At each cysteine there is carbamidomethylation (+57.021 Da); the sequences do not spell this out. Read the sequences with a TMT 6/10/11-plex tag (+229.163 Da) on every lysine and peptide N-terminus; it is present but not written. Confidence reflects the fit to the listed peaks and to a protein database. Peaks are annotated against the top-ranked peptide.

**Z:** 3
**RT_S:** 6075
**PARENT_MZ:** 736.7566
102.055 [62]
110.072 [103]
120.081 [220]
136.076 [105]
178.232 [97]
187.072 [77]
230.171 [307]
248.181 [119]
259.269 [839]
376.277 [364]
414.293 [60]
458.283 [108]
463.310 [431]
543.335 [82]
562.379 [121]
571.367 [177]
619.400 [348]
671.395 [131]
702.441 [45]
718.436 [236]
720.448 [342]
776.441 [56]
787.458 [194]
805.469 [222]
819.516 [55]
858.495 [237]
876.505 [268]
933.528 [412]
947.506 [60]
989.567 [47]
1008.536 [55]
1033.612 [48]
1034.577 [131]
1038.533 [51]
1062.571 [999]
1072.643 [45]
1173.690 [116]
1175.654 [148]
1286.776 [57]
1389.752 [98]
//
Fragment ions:
376.277  y1+
463.310  y2+
562.379  y3+
619.400  y4+
720.448  y5+
819.516  y6+
1033.612  y8+
458.283  b2+
571.367  b3+
718.436  b4+
805.469  b5+
876.505  b6+
933.528  b7+
1062.571  b8+
1175.654  b9+
1389.752  b11+
702.441  y5-H2O+
787.458  b5-H2O+
858.495  b6-H2O+
1034.577  a8+
187.072  int. GE
102.055  imm. E
120.081  imm. F
230.171  tag ion
Possible identities:
- VEIFSAGEIVDVTGVSK: 99%
Mods: only the fixed ones
Intensity explained: 74%
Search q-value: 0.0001
Protein's organism: Bacillus subtilis

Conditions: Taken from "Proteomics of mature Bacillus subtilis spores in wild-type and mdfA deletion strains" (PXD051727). Material from Bacillus subtilis PY79 was analysed. Conditions of this sample: strain: PY79; material: mature spores; extract: high pH reversed-phase peptide fraction; fraction: 5. The proteins underwent trypsin digestion. Run on Orbitrap Fusion.